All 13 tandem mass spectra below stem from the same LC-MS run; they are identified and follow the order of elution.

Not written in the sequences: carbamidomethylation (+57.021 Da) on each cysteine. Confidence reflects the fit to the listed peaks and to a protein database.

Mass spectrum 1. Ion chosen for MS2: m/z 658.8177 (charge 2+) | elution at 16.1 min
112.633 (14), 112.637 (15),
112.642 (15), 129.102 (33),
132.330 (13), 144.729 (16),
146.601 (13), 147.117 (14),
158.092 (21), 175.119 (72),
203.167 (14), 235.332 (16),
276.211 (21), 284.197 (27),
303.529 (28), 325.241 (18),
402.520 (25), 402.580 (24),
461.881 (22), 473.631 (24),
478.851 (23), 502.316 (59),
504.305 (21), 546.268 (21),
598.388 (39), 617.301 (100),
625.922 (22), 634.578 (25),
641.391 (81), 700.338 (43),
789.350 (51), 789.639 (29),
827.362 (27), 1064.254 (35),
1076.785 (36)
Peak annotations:
  175.119 y1 +R
  546.268 y6
  617.301 y7 +A
  789.350 y9 +GD
  700.338 b8
  158.092 y1-NH3
Proposed peptide: ARGGSVGDAGGAADR (prob. 0.90)
Molecular formula: C50H85N21O21
From protein: vesicle-fusing ATPase (G4M0P7)
Protein's organism: Schistosoma mansoni
Order taken from the database: A1-V6, G7-D8, G10-D14

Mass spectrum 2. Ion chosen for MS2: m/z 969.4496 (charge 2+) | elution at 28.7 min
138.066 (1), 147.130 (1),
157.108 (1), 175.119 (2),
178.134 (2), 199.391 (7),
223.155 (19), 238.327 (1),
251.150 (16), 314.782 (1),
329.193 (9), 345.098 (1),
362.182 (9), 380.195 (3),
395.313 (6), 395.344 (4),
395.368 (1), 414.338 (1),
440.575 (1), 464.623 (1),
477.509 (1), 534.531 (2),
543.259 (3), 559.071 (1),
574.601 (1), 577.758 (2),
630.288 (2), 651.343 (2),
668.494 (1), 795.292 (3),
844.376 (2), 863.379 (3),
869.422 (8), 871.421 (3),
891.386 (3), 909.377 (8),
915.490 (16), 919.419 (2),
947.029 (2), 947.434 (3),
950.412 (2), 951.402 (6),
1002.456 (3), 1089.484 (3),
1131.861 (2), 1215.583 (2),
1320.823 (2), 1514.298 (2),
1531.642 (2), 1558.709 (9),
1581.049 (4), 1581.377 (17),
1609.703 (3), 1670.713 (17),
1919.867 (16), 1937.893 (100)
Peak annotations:
  175.119 y1 +R
  329.193 y3 +PG
  1558.709 y14
  844.376 y15^2 +E
  251.150 b2 +HI
  380.195 b3 +E
  543.259 b4 +Y
  630.288 b5 +S
  919.419 b8 +TTS
  1609.703 b14
  157.108 y1-H2O
  1002.456 y9-NH3
  1089.484 y10-NH3
  1670.713 y15-NH3
  362.182 b3-H2O
  223.155 a2
  1937.893 precursor
Proposed peptide: HIEYSTTSPYGCGRPGR (prob. 0.90)
Molecular formula: C82H124N26O27S
From protein: Small ribosomal subunit protein uS4 (G4VTQ8)
Protein's organism: Schistosoma mansoni
Order taken from the database: H1-I2, T6-S8, P9-R14, P15-G16

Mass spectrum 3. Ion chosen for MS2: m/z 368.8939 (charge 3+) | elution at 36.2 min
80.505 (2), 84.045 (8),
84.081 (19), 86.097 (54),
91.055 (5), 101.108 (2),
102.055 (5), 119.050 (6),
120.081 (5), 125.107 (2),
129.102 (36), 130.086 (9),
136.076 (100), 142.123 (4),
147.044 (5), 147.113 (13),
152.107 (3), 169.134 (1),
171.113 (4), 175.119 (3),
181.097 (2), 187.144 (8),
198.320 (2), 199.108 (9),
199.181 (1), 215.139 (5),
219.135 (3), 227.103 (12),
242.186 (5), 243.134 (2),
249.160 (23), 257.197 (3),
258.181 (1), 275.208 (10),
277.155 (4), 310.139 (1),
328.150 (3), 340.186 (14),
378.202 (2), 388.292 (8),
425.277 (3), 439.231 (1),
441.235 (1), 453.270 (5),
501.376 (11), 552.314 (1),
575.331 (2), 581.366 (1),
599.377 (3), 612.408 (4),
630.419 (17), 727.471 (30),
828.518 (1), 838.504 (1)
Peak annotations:
  147.113 y1 +K
  275.208 y2 +K
  388.292 y3 +I
  501.376 y4 +I
  630.419 y5 +E
  727.471 y6 +P
  828.518 y7 +T
  277.155 b2 +YL
  378.202 b3 +T
  129.102 y1-H2O
  130.086 y1-NH3
  257.197 y2-H2O
  258.181 y2-NH3
  612.408 y5-H2O
  249.160 a2
  171.113 internal TP-CO
  181.097 internal TP-H2O
  187.144 internal LT-CO
  199.108 internal TP
  215.139 internal LT
  227.103 internal PE
  242.186 internal IK
  243.134 internal EI
  310.139 internal TPE-H2O
  328.150 internal TPE
  340.186 internal PEI
  441.235 internal LTPE
  453.270 internal PEII
  581.366 internal PEIIK
  84.045 imm(E-H2O)
  84.081 imm(K-NH3)
  86.097 imm(L/I)
  101.108 imm(K)
  102.055 imm(E)
  136.076 imm(Y)
Proposed peptide: YLTPEIIKK (prob. 0.99)
Molecular formula: C53H89N11O14
Order taken from the database: Y1-L2

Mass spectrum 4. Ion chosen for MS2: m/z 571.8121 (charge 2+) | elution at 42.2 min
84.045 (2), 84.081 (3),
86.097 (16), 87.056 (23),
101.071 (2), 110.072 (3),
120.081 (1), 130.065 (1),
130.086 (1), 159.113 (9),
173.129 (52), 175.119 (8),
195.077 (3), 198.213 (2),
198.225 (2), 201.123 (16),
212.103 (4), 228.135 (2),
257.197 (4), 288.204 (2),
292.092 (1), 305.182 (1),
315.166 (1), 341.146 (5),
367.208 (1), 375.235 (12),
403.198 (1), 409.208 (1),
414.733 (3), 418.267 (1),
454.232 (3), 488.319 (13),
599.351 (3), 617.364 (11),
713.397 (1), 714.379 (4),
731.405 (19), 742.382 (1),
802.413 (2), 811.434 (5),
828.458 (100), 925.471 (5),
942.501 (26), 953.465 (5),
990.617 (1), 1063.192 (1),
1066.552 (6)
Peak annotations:
  175.119 y1 +R
  288.204 y2 +L
  375.235 y3 +S
  488.319 y4 +I
  617.364 y5 +E
  731.405 y6 +N
  828.458 y7 +P
  414.733 y7^2
  942.501 y8 +N
  201.123 b2 +SL
  315.166 b3 +N
  599.351 y5-H2O
  713.397 y6-H2O
  714.379 y6-NH3
  811.434 y7-NH3
  925.471 y8-NH3
  173.129 a2
  212.103 internal NP
  228.135 internal LN
  341.146 internal PNE
  454.232 internal PNEI
  84.045 imm(E-H2O)
  86.097 imm(L/I)
  87.056 imm(N)
Proposed peptide: SLNPNEISLR (prob. 0.99)
Molecular formula: C48H83N15O17
From protein: B41 domain-containing protein (A0A3Q0KHF0)
Protein's organism: Schistosoma mansoni
Order taken from the database: S1-L2

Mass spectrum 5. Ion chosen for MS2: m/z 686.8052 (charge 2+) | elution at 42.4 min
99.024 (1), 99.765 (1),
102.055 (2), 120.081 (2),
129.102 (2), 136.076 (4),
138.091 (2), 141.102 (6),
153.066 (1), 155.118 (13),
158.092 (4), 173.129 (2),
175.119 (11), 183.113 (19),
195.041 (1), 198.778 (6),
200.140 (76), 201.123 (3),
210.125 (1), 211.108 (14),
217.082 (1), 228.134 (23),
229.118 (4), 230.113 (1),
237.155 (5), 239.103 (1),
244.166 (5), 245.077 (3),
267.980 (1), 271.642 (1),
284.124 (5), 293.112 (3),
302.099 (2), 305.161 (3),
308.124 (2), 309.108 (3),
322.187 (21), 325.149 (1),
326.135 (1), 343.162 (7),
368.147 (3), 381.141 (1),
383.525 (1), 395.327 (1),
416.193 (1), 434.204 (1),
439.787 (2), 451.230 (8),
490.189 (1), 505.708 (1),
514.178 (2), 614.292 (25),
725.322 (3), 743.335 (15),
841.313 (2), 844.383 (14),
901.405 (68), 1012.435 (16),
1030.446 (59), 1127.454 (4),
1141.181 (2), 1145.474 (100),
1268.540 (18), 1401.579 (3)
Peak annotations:
  175.119 y1 +R
  322.187 y2 +F
  451.230 y3 +E
  614.292 y4 +Y
  743.335 y5 +E
  844.383 y6 +T
  901.405 y7 +G
  1030.446 y8 +E
  1145.474 y9 +D
  228.134 b2 +NL
  343.162 b3 +D
  158.092 y1-NH3
  305.161 y2-NH3
  434.204 y3-NH3
  725.322 y5-H2O
  1012.435 y8-H2O
  1127.454 y9-H2O
  210.125 b2-H2O
  211.108 b2-NH3
  325.149 b3-H2O
  326.135 b3-NH3
  200.140 a2
  201.123 internal LD-CO
  217.082 internal DE-CO
  229.118 internal LD
  245.077 internal DE
  293.112 internal EY
  302.099 internal DEG
  102.055 imm(E)
  120.081 imm(F)
  136.076 imm(Y)
Proposed peptide: NLDEGTEYEFR (prob. 0.99)
Molecular formula: C59H85N15O23
Order taken from the database: N1-L2

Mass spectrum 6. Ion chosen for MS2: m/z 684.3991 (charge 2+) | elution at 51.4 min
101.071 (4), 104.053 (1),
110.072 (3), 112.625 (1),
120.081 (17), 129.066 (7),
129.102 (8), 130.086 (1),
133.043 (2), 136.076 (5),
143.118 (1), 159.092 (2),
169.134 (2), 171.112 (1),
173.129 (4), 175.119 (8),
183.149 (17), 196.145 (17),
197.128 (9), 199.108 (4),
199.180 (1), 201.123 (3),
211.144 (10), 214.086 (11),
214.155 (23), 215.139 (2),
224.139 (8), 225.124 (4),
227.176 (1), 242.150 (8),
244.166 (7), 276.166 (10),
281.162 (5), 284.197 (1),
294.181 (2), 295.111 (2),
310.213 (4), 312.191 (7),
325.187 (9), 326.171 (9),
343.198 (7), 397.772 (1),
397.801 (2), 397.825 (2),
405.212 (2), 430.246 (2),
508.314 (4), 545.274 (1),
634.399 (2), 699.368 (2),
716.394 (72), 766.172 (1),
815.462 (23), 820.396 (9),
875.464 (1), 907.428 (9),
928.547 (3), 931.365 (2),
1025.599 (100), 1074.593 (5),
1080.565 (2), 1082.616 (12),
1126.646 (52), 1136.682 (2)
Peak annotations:
  175.119 y1 +R
  276.166 y2 +T
  405.212 y3 +E
  716.394 y6 +PTI
  815.462 y7 +V
  928.547 y8 +I
  1025.599 y9 +P
  1126.646 y10 +T
  242.150 b2 +QI
  343.198 b3 +T
  699.368 y6-NH3
  224.139 b2-H2O
  225.124 b2-NH3
  325.187 b3-H2O
  326.171 b3-NH3
  634.399 b6-H2O
  101.071 a1
  214.155 a2
  169.134 internal VP-CO
  171.112 internal TP-CO
  183.149 internal PI-CO
  197.128 internal VP
  199.108 internal TP
  211.144 internal PI
  215.139 internal IT
  294.181 internal ITP-H2O
  310.213 internal PIV
  312.191 internal ITP
  508.314 internal PIVPT
Proposed peptide: QITPIVPTIETR (prob. 0.99)
Molecular formula: C61H106N16O19
Order taken from the database: Q1-I2, P7-I9

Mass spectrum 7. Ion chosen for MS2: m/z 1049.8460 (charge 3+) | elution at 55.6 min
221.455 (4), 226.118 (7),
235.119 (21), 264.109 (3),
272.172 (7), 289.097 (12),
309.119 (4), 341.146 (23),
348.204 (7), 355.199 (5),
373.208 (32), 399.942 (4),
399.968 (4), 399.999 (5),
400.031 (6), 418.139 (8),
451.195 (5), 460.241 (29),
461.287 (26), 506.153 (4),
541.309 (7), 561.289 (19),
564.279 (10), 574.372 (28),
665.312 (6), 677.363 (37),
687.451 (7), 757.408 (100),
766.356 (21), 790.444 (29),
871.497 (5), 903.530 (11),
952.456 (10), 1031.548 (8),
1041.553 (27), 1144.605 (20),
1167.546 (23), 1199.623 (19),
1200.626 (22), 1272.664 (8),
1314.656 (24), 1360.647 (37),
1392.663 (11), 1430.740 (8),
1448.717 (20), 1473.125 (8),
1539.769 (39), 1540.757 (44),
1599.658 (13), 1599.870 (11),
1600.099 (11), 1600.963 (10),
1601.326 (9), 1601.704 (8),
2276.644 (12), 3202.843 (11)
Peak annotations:
  373.208 y3 +PEK
  460.241 y4 +S
  561.289 y5 +T
  757.408 y7 +PV
  1041.553 y10 +GNL
  1199.623 y12 +GT
  1314.656 y13 +D
  1539.769 y16 +PGA
  451.195 b4
  564.279 b5 +L
  677.363 b6 +L
  790.444 b7 +I
  903.530 b8 +L
  1448.717 b12
  355.199 y3-H2O
  226.118 internal PGA
  235.119 internal PH
  289.097 internal QC
  341.146 internal PGAD
  348.204 internal PHL
  418.139 internal CQE
  461.287 internal PHLL
  574.372 internal PHLLI
  1200.626 y12+i
Proposed peptide: TDPHLLILQCQECPGADGTGNLPVTSPEK (prob. 0.99)
Molecular formula: C133H215N37O47S2
From protein: Ryanodine receptor related (A0A3Q0KS03)
Protein's organism: Schistosoma mansoni
Order taken from the database: T1-H4, Q9-E12, P14-A16, G18-T19, G20-L22, P23-V24, P27-K29

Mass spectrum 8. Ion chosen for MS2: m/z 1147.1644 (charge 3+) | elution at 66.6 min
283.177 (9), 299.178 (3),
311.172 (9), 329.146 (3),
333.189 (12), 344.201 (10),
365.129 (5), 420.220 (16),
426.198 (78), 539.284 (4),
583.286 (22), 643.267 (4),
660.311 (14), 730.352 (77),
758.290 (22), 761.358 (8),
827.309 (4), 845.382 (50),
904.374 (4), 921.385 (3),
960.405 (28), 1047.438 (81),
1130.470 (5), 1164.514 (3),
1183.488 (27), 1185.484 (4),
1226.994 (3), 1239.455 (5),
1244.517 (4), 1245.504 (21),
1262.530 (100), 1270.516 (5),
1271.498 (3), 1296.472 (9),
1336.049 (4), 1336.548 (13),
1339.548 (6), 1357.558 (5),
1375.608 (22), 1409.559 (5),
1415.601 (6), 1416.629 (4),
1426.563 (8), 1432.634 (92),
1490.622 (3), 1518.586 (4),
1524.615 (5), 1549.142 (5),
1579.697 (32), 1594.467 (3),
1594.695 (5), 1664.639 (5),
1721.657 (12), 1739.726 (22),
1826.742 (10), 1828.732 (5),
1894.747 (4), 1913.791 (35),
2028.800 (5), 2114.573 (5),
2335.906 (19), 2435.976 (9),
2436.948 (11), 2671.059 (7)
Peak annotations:
  333.189 y3 +GTR
  420.220 y4 +S
  583.286 y5 +Y
  730.352 y6 +F
  845.382 y7 +D
  960.405 y8 +D
  1047.438 y9 +S
  1262.530 y11 +NT
  1375.608 y12 +L
  1432.634 y13 +G
  1579.697 y14 +F
  1739.726 y15 +C
  1826.742 y16 +S
  1913.791 y17 +S
  2028.800 y18 +D
  2335.906 y20 +CF
  2436.948 y21 +T
  2671.059 y23 +PH
  1336.049 y23^2
  344.201 b3 +MVI
  1130.470 y10-H2O
  1244.517 y11-H2O
  1245.504 y11-NH3
  1415.601 y13-NH3
  311.172 internal PGGV
  329.146 internal GGVD
  365.129 internal CFG
  426.198 internal PGGVD
  643.267 internal PHTCF
  758.290 internal PHTCFD
Proposed peptide: MVIPGGVDPHTCFDSSCFGLNTSDDFYSGTR (prob. 0.99)
Molecular formula: C147H215N39O51S3
From protein: dihydropyrimidinase (G4VES1)
Protein's organism: Schistosoma mansoni
Order taken from the database: M1-I3, P4-D8, P9-H10, C12-F13, N21-T22, G29-R31

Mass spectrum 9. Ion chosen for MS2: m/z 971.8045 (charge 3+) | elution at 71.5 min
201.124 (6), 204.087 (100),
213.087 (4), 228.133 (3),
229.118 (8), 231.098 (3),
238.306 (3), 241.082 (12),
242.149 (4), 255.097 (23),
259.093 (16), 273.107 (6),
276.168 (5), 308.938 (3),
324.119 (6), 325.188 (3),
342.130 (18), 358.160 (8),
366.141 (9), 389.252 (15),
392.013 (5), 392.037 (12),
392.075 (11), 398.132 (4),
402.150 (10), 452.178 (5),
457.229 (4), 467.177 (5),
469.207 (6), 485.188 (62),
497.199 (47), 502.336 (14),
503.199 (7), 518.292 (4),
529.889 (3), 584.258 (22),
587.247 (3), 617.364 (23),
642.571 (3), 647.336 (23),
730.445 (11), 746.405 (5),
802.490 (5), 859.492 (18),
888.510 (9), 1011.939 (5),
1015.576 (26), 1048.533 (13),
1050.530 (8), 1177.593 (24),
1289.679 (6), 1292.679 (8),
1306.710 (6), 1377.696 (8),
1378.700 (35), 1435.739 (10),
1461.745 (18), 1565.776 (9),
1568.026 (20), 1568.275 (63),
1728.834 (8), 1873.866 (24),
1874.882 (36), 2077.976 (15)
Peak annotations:
  389.252 y3 +NKK
  518.292 y4 +E
  647.336 y5 +E
  746.405 y6 +V
  859.492 y7 +L
  1015.576 y9 +GV
  1306.710 y11 +QY
  1435.739 y12 +E
  273.107 b2 +[Acetyl]-TE
  402.150 b3 +E
  503.199 b4 +T
  1289.679 y11-NH3
  255.097 b2-H2O
  485.188 b4-H2O
  584.258 b5-H2O
  358.160 internal VEE
  457.229 internal VVEE
Proposed peptide: [Acetyl]-TEETVVEEINYEEQYGVLVEENKK (prob. 0.90)
Molecular formula: C127H197N29O49
From protein: Ribosome-binding protein 1 (Ribosome receptor protein) (MRRp), putative (A0A3Q0KSW7)
Protein's organism: Schistosoma mansoni
Order taken from the database: T1-E2, V5-E12, Q14-Y15, G16-V17, N22-K24

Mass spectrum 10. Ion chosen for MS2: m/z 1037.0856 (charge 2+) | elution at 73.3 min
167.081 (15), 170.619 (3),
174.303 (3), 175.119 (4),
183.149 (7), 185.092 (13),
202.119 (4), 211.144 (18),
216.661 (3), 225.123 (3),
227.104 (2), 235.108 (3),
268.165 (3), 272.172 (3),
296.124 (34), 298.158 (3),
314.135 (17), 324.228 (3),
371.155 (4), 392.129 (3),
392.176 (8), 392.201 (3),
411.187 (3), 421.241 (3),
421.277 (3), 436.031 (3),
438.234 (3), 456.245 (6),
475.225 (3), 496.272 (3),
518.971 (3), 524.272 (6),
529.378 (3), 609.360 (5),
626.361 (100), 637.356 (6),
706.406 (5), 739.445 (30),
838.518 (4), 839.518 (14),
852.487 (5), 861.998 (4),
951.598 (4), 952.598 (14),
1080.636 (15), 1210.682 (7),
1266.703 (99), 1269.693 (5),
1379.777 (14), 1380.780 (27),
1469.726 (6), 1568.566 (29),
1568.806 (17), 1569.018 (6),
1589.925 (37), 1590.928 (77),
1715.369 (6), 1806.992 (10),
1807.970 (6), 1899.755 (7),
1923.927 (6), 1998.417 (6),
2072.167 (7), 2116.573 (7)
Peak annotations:
  175.119 y1 +R
  272.172 y2 +P
  626.361 y6
  739.445 y7 +I
  838.518 y8 +V
  951.598 y9 +L
  1080.636 y10 +E
  1266.703 y12 +GE
  1379.777 y13 +I
  1589.925 y15 +PL
  268.165 b3 +GLP
  296.124 internal PSE-H2O
  314.135 internal PSE
  324.228 internal PLI
  411.187 internal PSEP
  524.272 internal PSEPL
  637.356 internal PSEPLI
Proposed peptide: GLPSEPLIGEELVIPSGLPR (prob. 0.99)
Molecular formula: C94H157N23O29
Order taken from the database: G1-P3, S4-E5, P6-L7, G9-E10, P15-L18

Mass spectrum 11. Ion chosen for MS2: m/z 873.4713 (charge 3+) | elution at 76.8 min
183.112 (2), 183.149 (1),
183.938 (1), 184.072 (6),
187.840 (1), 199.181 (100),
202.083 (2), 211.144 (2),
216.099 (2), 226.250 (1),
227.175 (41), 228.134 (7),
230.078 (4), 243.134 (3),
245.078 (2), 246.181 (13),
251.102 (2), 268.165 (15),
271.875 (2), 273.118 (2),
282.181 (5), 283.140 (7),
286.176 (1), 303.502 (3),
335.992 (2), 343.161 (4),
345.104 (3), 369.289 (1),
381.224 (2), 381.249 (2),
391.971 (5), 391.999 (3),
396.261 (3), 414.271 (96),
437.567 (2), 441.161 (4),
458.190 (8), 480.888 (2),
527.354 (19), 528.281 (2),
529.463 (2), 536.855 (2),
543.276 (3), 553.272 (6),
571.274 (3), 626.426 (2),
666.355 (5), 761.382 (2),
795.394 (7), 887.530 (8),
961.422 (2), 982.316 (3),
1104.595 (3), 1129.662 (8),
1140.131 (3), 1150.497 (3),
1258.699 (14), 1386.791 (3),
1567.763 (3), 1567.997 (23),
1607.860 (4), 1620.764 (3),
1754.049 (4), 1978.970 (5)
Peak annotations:
  246.181 y2 +VK
  414.271 y4 +PA
  527.354 y5 +L
  626.426 y6 +V
  887.530 y8 +NF
  1129.662 y10 +LE
  1258.699 y11 +E
  1386.791 y12 +K
  227.175 b2 +II
  396.261 y4-H2O
  199.181 a2
  183.149 internal LP-CO
  202.083 internal ND-CO
  211.144 internal LP
  216.099 internal NT
  228.134 internal IN
  230.078 internal ND
  243.134 internal EL
  268.165 internal PAV
  273.118 internal NTG
  282.181 internal LPA
  343.161 internal IND
  345.104 internal NDD
  381.249 internal VLPA
  458.190 internal INDD
Proposed peptide: IIINDDLNTGYKELENFVLPAVK (prob. 0.90)
Molecular formula: C120H192N28O37
From protein: guanylate kinase (A0A5K4F2K4)
Protein's organism: Schistosoma mansoni
Order taken from the database: I3-Y11, L14-E15, N16-F17, P20-A21, V22-K23

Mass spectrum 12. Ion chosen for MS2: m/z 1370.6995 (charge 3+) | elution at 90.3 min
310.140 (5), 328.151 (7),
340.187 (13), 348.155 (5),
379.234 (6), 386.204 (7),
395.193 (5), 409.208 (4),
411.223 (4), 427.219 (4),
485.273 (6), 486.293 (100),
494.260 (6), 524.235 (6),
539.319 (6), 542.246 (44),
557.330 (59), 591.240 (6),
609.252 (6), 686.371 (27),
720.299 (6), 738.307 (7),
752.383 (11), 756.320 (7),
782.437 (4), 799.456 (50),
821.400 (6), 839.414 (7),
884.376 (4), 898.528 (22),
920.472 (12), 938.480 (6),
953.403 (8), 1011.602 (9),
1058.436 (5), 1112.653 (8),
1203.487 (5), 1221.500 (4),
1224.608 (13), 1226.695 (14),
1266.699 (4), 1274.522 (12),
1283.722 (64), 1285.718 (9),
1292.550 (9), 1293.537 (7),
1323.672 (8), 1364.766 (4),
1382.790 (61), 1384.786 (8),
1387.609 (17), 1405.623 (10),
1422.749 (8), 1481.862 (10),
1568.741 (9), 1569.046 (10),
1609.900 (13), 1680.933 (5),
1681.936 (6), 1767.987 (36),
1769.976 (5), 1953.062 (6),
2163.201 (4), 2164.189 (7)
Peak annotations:
  486.293 y4
  557.330 y5 +A
  686.371 y6 +E
  799.456 y7 +L
  898.528 y8 +V
  1011.602 y9 +L
  1112.653 y10 +T
  1226.695 y11 +N
  1283.722 y12 +G
  1382.790 y13 +V
  1481.862 y14 +V
  1609.900 y15 +Q
  1680.933 y16 +A
  1767.987 y17 +S
  2164.189 y21
  609.252 b6
  756.320 b7 +F
  1058.436 b10 +SQS
  1221.500 b11 +Y
  1292.550 b12 +A
  1405.623 b13 +I
  539.319 y5-H2O
  782.437 y7-NH3
  1266.699 y12-NH3
  1364.766 y13-H2O
  591.240 b6-H2O
  738.307 b7-H2O
  953.403 b9-H2O
  1203.487 b11-H2O
  1274.522 b12-H2O
  1387.609 b13-H2O
  310.140 internal PET-H2O
  328.151 internal PET
  340.187 internal IPE
  348.155 internal FAE
  386.204 internal VSAQ
  411.223 internal AIPE
  427.219 internal PETV
  542.246 internal PETVD
  1681.936 y16+i
Proposed peptide: SSSFAEFSQSYAIPETVDPLSVSAQVVGNTLVLEAPLEK (prob. 0.99)
Molecular formula: C184H289N43O63
Order taken from the database: S1-E6, S8-S10, P14-D18, P19-V22, P36-K39

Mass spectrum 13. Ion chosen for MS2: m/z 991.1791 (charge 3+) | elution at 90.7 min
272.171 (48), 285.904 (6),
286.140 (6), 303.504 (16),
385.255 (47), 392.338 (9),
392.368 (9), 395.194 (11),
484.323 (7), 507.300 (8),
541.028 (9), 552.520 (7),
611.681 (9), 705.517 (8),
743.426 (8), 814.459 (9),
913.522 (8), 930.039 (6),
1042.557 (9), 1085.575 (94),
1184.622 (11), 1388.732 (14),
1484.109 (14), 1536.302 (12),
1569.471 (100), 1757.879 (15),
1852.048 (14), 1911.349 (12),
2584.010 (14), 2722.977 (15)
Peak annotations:
  272.171 y2 +PR
  385.255 y3 +L
  484.323 y4 +V
  743.426 y6 +CV
  814.459 y7 +A
  913.522 y8 +V
  1085.575 y10 +GD
  1388.732 y13 +GFV
  395.194 b4-H2O
  286.140 internal VEG
Proposed peptide: [Gln->pyro-Glu]-QVTTPFGKPSDTLVEGFVGDVACVVLPR (prob. 0.90)
Molecular formula: C134H211N33O41S
From protein: S-methyl-5'-thioadenosine phosphorylase (I0B503)
Protein's organism: Schistosoma mansoni
Order taken from the database: Q1-E15, G16-V18, G19-D20, C23-V24, P27-R28

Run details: The sample is from Schistosoma mansoni. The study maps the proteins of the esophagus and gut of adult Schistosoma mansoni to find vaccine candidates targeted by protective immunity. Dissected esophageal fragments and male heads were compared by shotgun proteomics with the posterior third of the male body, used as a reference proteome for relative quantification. Sample conditions: material: esophageal fragment; time: adult, 45 days after mouse infection. Peptides were produced with trypsin as the protease.